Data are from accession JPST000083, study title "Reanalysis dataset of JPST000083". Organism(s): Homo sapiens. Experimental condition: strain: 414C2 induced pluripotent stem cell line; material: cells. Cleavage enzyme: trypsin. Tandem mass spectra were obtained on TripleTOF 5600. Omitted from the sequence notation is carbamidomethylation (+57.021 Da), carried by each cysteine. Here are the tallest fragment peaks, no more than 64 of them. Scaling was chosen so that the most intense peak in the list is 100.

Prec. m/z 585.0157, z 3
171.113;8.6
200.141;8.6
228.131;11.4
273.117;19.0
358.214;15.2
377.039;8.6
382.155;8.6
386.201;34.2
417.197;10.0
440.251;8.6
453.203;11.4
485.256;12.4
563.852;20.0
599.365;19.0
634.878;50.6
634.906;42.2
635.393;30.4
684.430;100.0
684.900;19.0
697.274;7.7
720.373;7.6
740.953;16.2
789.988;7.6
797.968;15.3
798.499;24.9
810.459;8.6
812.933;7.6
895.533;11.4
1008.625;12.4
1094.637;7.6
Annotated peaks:
ion	m/z
y(10)^2	563.852
y(11)^2	599.365
b(3)	273.117
b(4)	386.201
y(8)-NH3	895.533
y(9)-NH3	1008.625
Candidate: SANLVAATLGAILNRLR (confidence 90%)
Calculated monoisotopic mass: 1752.0370 Da
Precursor error: -6.7 ppm
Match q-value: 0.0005
Protein match: Hexokinase-1 (HK1, P19367)
Species: Homo sapiens
Precursor neutral mass: 1752.025 Da